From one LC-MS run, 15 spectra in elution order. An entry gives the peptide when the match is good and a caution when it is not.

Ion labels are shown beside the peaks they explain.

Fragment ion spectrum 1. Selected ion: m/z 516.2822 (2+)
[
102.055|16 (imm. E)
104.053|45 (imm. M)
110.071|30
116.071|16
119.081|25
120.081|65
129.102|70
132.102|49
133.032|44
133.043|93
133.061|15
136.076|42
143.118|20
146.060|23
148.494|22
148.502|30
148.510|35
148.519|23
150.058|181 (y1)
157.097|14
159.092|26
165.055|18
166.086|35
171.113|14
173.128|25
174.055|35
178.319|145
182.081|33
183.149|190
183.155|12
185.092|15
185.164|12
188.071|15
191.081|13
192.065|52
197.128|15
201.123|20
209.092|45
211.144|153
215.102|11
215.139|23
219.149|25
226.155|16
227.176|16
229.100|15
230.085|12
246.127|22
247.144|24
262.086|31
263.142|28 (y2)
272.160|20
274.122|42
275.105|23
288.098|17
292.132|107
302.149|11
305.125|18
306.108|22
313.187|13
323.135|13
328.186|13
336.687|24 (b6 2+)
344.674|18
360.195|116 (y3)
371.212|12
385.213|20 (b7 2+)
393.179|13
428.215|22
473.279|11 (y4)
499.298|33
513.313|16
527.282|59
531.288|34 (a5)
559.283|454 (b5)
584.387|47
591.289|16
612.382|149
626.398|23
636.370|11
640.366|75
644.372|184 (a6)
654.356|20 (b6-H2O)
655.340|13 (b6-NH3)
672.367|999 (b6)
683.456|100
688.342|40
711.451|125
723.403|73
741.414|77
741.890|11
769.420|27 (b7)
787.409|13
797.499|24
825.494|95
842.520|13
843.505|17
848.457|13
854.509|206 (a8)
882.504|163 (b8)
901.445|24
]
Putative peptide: RSVSELPIM
Reliability: 0.99
PTMs: none
Formula: C44H78N12O14S
Precursor mass error: +1.7 ppm
Backbone bonds with an ion: 4 of 8

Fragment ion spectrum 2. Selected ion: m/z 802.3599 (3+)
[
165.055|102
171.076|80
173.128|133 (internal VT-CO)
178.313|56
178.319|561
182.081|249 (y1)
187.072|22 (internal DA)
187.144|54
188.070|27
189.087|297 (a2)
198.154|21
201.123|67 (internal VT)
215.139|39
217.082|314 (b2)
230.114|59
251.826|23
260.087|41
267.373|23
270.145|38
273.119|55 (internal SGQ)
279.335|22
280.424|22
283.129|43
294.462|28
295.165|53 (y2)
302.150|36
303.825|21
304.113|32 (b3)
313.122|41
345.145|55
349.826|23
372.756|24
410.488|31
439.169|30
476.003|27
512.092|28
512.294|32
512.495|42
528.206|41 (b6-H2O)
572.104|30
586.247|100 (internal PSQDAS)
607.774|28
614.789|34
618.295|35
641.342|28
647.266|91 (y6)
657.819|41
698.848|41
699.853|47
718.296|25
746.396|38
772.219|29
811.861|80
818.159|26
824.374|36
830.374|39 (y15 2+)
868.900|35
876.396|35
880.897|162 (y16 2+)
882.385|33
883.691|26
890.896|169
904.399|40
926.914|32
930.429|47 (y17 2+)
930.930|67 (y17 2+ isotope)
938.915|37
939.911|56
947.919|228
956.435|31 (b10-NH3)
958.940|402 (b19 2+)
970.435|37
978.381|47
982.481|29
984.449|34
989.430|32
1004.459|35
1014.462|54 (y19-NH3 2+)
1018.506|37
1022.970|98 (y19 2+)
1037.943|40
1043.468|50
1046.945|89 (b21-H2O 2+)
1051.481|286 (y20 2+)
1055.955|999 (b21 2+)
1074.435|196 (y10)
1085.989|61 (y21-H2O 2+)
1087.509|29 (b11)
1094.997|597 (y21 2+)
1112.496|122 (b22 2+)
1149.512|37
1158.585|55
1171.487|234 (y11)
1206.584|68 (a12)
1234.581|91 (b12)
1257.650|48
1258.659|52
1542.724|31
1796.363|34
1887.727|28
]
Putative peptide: SESGQGVTARNFPPSQDASGDLY and a sodium ion in place of a proton (+21.982 Da), position not fixed by the fragments
Reliability: 0.90

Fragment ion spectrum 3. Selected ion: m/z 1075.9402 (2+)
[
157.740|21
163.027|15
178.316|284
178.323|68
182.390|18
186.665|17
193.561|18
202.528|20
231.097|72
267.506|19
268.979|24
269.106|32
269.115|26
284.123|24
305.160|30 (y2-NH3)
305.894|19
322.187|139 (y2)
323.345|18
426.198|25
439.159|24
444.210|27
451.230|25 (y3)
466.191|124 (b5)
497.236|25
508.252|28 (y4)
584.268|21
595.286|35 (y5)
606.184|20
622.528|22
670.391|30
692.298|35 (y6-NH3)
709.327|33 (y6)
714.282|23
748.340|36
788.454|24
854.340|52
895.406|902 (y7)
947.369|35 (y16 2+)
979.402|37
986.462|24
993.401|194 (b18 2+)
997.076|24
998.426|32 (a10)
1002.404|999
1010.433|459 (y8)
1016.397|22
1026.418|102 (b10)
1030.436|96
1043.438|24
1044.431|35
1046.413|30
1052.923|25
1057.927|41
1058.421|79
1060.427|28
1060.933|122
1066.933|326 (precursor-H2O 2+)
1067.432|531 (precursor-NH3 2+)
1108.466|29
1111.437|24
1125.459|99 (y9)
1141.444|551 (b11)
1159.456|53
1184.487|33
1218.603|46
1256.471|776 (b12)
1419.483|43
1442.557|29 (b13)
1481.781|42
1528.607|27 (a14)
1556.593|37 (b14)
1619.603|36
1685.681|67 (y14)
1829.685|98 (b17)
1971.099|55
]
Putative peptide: SAVGEASIC[Carbamidomethyl]EDDWNSGERF with a sodium ion in place of a proton (+21.982 Da); the site is not settled
Reliability: 0.90

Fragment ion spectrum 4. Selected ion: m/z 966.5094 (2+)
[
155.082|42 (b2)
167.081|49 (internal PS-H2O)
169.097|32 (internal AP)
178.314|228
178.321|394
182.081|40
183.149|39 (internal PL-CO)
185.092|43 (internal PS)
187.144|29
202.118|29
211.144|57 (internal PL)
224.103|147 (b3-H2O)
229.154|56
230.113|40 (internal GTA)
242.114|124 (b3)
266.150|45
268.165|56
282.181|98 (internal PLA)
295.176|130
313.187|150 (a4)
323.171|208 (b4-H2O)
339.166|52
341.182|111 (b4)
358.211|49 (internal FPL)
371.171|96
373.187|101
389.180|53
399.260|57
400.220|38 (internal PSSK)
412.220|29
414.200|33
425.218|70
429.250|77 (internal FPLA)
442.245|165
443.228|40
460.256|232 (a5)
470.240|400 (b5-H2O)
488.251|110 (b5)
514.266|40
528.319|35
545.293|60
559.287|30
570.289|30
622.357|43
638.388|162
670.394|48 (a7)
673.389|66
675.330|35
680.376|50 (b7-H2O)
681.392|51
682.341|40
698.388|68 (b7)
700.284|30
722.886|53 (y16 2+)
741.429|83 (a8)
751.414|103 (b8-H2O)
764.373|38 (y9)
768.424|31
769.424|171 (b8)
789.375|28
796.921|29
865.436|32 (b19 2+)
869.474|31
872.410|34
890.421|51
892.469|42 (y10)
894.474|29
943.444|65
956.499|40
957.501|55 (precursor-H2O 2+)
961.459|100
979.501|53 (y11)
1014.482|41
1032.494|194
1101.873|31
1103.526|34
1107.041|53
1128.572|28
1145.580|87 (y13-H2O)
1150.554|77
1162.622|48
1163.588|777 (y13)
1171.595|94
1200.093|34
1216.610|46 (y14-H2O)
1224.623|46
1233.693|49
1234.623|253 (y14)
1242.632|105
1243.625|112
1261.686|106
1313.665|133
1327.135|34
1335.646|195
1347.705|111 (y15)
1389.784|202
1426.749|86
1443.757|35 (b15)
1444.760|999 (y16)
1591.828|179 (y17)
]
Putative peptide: GPSVFPLAPSSKSTSGGTAAL
Reliability: 0.99
PTMs: none
Formula: C85H138N22O29
Precursor mass error: +2.2 ppm
Backbone bonds with an ion: 12 of 20

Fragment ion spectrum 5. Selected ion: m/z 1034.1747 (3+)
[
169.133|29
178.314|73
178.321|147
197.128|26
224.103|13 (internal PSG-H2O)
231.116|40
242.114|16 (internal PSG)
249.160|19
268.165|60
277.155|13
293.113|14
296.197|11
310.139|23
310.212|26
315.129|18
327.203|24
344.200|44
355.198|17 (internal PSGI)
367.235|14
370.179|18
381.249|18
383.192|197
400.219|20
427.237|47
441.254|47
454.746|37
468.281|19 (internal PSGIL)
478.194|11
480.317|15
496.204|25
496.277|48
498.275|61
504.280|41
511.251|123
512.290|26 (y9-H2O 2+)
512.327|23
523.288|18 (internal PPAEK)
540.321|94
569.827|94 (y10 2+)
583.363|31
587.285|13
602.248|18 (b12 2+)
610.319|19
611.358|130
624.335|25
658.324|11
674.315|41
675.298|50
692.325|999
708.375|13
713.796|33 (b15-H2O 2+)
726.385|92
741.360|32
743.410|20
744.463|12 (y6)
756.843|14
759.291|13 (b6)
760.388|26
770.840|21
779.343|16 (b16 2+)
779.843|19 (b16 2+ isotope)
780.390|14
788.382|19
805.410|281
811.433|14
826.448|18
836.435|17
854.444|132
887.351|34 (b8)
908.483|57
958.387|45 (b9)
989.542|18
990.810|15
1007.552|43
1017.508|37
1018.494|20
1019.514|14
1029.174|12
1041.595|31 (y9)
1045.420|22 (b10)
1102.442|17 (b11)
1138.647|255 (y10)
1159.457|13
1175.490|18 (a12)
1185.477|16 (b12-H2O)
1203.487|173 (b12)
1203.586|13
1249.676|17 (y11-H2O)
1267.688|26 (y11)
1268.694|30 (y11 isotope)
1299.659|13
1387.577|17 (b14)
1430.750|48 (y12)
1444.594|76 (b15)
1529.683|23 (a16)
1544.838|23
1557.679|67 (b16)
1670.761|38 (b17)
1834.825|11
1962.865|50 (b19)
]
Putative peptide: C[Pyro-carbamidomethyl]RELGC[Carbamidomethyl]GAASGTPSGILYEPPAEKEQKVL
Reliability: 0.70
Other possibilities: other (prob. 0.30)

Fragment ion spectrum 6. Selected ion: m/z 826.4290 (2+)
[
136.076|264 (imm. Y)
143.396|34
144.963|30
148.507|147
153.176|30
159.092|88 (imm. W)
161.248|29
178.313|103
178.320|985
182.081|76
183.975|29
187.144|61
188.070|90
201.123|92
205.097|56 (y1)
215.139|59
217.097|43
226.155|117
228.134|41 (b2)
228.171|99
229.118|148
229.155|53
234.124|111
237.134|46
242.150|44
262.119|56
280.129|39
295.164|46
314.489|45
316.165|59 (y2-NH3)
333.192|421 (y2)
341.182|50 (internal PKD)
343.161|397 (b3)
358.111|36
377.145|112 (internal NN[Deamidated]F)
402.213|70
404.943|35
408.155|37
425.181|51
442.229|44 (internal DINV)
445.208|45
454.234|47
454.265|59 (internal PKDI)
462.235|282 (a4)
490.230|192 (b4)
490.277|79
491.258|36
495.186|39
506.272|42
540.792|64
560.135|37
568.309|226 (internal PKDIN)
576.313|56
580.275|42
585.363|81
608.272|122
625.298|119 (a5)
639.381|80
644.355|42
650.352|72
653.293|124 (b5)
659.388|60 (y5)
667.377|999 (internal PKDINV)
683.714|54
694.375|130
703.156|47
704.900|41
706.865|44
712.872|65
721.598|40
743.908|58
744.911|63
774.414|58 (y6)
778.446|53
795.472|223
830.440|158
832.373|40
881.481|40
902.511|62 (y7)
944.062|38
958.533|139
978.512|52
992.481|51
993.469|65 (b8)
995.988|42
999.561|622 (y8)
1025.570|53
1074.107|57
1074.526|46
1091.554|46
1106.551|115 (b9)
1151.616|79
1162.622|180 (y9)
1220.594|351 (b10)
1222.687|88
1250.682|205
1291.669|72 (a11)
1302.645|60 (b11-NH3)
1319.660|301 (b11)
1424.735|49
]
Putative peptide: LNN[Deamidated]FYPKDINVKW
Reliability: 0.80
Other possibilities: LN[Deamidated]NFYPKDINVKW (prob. 0.15)
Too few site-determining ions to place the modification firmly.

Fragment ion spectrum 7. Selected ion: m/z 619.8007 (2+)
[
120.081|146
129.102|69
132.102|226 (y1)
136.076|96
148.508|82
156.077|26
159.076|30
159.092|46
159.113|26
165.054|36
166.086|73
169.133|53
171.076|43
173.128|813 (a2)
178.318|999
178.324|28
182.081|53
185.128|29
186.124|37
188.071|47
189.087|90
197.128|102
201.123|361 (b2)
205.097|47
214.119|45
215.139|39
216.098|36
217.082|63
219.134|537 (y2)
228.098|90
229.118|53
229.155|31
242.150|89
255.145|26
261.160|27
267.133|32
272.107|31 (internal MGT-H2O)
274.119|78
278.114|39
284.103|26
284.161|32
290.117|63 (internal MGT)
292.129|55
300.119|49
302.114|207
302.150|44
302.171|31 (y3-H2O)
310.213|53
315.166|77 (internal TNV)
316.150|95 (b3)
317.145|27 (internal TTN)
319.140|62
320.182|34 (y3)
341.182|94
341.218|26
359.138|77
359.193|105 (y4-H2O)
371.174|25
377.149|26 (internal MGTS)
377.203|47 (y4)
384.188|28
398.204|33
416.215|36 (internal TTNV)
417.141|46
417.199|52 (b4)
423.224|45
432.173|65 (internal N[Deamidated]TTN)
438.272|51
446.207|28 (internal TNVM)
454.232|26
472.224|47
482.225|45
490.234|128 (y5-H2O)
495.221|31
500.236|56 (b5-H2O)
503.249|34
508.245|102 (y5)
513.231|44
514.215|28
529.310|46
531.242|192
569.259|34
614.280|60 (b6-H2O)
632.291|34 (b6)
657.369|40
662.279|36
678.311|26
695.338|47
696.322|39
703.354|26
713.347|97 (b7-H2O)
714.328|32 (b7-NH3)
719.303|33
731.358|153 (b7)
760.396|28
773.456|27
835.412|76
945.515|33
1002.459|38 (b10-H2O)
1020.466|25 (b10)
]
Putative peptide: SIN[Deamidated]TTNVMGTSL
Reliability: 0.60
Other possibilities: SINTTN[Deamidated]VMGTSL (prob. 0.30)
Too few site-determining ions to place the modification firmly.

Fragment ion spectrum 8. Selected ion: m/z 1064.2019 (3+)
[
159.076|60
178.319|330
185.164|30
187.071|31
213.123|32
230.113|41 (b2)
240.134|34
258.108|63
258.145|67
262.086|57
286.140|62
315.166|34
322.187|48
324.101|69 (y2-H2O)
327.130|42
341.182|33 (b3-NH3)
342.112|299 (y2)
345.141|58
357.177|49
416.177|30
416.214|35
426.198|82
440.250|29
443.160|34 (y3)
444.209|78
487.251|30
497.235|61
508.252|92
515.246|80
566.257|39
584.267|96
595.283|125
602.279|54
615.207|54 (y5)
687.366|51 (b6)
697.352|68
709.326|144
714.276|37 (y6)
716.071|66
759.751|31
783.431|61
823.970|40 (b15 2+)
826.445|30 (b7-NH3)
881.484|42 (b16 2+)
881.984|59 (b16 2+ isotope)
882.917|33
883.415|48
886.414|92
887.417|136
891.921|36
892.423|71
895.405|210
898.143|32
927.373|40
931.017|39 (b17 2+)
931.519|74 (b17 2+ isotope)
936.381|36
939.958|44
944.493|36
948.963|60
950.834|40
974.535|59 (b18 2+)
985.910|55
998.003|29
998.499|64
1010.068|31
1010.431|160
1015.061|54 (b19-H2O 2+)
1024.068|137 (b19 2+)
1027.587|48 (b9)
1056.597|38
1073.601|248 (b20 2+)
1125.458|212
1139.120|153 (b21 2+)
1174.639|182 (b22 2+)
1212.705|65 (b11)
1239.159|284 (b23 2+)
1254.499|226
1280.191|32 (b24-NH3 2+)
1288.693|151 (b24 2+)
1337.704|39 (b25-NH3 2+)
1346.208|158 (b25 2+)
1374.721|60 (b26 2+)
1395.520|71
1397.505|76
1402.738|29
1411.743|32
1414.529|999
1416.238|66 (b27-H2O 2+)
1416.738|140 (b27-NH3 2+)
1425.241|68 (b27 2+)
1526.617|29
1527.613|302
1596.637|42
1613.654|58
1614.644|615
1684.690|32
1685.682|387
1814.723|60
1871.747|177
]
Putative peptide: TQKTIDRLAGKPTHVN[Deamidated]VSVVMAEVDGTC[Carbamidomethyl]Y
Reliability: 0.98
PTMs: deamidation on N16 and carbamidomethylation on C28
Formula: C136H224N38O46S2
Precursor mass error: +1.3 ppm
Backbone bonds with an ion: 17 of 28

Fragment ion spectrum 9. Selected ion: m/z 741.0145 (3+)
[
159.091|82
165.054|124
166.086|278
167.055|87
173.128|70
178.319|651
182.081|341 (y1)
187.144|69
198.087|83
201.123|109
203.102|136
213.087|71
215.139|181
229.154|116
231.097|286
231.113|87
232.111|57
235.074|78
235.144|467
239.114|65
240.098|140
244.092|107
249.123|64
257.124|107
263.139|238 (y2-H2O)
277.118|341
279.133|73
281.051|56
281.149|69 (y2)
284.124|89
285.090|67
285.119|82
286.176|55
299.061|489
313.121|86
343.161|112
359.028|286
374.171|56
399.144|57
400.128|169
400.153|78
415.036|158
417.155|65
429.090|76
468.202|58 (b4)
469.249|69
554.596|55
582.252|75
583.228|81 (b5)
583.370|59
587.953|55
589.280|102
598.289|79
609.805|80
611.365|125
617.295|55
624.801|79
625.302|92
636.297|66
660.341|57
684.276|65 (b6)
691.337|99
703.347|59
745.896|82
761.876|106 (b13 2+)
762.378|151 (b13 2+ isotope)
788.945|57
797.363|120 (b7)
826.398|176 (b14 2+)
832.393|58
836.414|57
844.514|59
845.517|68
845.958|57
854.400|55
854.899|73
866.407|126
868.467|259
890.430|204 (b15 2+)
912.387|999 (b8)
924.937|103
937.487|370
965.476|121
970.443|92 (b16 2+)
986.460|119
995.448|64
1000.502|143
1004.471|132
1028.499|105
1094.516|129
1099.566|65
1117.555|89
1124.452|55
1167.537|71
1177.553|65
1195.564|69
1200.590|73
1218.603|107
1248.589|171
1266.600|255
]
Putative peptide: AVC[Carbamidomethyl]HDTLDPRPFLEQC[Carbamidomethyl]VY with an M+1 precursor
Reliability: 0.99
PTMs: carbamidomethylation on C3 and carbamidomethylation on C16
Formula: C97H146N26O30S2
Backbone bonds with an ion: 10 of 17

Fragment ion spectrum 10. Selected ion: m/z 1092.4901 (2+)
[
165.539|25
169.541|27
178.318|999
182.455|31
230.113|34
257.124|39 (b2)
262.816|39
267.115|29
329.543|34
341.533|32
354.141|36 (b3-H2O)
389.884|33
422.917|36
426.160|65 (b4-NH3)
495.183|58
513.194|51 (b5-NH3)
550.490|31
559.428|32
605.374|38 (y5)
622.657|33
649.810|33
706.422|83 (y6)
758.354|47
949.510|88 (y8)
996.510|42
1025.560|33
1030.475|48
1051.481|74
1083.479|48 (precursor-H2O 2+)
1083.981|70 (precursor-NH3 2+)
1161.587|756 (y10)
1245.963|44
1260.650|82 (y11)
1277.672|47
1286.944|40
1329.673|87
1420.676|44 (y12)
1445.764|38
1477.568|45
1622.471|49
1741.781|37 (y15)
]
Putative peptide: QQN[Deamidated]ASSM[Oxidation]C[Carbamidomethyl]VPDQDTAIRVF
Reliability: 0.85
Other possibilities: other (prob. 0.15)
PTMs: deamidation on N3, oxidation on M7 and carbamidomethylation on C8
Formula: C89H142N26O34S2
Precursor mass error: +1.5 ppm
Backbone bonds with an ion: 8 of 18

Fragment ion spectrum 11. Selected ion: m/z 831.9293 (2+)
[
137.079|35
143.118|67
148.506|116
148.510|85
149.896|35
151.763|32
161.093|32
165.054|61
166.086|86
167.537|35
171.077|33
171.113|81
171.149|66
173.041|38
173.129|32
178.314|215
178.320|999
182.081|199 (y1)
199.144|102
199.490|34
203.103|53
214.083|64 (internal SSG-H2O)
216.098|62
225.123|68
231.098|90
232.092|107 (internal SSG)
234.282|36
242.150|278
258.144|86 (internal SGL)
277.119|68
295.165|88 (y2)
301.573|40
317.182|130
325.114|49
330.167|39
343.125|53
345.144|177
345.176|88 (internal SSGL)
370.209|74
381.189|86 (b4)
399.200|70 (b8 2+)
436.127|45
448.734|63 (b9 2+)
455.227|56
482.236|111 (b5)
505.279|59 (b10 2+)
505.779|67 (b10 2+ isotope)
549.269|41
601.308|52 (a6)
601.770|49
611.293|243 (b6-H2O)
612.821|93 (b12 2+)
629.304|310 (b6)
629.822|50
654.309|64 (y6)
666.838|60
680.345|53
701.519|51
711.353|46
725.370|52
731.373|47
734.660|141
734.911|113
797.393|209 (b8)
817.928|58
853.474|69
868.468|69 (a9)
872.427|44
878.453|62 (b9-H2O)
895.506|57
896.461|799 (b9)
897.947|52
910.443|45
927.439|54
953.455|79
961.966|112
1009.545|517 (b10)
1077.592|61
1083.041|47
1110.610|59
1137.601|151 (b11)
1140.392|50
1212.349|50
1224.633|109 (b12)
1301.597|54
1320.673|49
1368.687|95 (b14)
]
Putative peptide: SGVHTFPAVLQSSGLY
Reliability: 0.99
PTMs: none
Formula: C76H115N19O23
Precursor mass error: +1.6 ppm
Backbone bonds with an ion: 10 of 15

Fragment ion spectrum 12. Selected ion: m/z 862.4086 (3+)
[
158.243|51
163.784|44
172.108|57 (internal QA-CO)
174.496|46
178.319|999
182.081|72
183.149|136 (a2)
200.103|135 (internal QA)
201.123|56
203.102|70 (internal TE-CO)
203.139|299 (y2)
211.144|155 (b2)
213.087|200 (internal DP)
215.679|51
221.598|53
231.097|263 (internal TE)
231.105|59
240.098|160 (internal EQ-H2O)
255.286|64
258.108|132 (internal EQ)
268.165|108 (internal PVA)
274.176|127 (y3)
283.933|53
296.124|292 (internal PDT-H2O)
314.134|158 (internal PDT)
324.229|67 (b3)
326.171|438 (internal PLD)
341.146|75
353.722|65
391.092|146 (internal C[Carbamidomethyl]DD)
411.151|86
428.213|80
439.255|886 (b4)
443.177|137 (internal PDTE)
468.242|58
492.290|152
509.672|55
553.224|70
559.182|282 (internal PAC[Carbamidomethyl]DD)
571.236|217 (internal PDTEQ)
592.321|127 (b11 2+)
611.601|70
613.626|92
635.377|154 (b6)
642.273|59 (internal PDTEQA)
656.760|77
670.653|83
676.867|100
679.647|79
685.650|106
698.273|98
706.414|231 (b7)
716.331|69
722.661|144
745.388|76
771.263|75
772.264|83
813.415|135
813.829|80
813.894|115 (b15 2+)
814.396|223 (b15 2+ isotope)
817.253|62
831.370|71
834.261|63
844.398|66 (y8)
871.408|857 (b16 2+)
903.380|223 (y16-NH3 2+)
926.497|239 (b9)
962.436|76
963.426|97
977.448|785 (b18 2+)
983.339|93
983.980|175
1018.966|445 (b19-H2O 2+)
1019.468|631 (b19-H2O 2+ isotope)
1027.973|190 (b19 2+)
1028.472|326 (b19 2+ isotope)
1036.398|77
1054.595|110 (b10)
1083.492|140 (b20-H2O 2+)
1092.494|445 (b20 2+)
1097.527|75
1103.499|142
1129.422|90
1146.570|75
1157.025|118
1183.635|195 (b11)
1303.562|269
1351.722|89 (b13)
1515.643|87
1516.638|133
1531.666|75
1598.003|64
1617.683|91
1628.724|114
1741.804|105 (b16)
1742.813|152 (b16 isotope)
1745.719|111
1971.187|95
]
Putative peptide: IPLDPVAGYKEPAC[Carbamidomethyl]DDPDTEQAAL
Reliability: 0.98
PTMs: carbamidomethylation on C14
Formula: C112H173N27O41S
Precursor mass error: +1.4 ppm
Backbone bonds with an ion: 16 of 23

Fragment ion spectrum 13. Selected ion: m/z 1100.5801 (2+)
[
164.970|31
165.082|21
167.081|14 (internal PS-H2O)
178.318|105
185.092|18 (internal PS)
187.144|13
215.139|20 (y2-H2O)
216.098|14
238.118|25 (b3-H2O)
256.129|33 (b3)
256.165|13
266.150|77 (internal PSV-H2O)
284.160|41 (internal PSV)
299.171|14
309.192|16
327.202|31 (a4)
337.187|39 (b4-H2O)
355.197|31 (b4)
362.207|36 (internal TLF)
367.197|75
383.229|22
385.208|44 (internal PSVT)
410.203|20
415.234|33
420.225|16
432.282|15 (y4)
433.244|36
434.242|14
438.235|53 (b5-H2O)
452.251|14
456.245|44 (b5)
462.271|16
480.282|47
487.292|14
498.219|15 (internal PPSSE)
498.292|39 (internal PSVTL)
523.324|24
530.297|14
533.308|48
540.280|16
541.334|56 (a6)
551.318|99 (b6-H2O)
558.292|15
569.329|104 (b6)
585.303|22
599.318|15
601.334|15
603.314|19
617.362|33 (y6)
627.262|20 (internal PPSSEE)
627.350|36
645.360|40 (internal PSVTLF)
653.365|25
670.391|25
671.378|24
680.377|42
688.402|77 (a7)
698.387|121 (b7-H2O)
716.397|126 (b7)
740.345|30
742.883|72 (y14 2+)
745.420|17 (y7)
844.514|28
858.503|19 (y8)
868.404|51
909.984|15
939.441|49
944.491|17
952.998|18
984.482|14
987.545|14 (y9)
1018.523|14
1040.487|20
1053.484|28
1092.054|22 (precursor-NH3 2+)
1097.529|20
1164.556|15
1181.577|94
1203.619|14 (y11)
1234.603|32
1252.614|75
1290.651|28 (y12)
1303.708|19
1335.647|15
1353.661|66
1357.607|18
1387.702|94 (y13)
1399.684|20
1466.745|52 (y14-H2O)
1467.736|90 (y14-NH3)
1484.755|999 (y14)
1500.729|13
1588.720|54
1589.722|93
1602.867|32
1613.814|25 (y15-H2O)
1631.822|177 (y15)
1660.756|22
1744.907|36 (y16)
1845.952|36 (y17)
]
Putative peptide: APSVTLFPPSSEELQANKATL
Reliability: 0.99
PTMs: none
Formula: C98H158N24O33
Precursor mass error: +1.5 ppm
Backbone bonds with an ion: 13 of 20

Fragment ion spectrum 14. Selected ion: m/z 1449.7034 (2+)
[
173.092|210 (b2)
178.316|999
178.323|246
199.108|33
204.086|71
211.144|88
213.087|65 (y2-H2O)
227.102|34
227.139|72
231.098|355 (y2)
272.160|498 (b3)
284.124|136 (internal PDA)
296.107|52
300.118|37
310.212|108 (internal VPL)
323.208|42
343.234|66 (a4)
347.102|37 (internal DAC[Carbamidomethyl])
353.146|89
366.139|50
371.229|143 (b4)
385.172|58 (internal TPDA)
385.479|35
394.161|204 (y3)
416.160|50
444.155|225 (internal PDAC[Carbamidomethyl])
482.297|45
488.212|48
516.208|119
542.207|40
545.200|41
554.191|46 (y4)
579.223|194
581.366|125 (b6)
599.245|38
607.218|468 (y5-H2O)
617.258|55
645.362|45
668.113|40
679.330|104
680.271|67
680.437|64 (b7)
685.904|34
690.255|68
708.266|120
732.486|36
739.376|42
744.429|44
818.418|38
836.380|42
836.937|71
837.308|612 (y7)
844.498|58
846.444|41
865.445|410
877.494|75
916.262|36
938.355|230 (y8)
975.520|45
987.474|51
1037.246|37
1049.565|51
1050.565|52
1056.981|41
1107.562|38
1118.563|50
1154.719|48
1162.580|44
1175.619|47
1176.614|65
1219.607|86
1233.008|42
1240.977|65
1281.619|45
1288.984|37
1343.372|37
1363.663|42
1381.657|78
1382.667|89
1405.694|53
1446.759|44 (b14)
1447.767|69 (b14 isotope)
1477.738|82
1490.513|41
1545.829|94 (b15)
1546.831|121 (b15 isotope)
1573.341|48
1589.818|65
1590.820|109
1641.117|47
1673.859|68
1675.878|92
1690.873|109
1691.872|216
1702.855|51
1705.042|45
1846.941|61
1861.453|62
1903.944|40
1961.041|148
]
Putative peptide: TAVVPLVYGGETKMVETALTPDAC[Carbamidomethyl]YPD with an M+1 precursor
Reliability: 0.99
PTMs: carbamidomethylation on C24
Formula: C128H201N29O43S2
Backbone bonds with an ion: 12 of 26

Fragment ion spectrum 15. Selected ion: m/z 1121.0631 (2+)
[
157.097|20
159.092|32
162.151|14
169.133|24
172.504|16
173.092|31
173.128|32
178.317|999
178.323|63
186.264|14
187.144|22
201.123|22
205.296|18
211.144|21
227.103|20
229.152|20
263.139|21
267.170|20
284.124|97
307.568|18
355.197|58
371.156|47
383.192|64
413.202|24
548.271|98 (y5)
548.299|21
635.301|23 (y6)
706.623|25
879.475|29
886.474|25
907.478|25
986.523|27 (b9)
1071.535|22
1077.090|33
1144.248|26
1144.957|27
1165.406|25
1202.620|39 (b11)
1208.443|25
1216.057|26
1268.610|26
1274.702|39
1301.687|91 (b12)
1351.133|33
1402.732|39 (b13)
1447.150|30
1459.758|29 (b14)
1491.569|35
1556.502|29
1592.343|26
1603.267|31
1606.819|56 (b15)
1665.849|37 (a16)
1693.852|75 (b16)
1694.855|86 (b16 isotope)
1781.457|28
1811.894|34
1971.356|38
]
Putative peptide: NLRESATITCLVTGFSPADVF
Reliability: 0.90
PTMs: none
Formula: C99H157N25O32S
Precursor mass error: -1.4 ppm
Backbone bonds with an ion: 7 of 20

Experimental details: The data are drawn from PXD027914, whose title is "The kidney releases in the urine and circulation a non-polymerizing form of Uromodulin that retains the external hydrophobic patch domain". The sample derives from Homo sapiens. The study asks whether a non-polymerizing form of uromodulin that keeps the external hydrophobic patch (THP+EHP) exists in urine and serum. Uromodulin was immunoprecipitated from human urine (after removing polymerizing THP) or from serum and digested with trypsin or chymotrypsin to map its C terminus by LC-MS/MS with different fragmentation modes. Proteins were cut into peptides with chymotrypsin. Fragmentation technique: HCD.